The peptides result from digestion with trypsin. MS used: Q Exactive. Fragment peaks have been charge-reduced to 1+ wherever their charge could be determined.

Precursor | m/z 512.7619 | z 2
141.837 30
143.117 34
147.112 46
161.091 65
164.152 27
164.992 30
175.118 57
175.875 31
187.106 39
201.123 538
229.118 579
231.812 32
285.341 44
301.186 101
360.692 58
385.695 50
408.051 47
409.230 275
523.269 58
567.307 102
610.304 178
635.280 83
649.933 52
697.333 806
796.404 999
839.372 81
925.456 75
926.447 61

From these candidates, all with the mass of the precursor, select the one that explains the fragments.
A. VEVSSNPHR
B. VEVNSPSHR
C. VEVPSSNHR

Result: A, VEVSSNPHR.

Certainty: firm
Peak labels: 175.12 y1 | 187.11 internal VS | 201.12 a2 | 229.12 b2 | 409.23 y3 | 523.27 y4 | 610.30 y5 | 697.33 y6 | 796.40 y7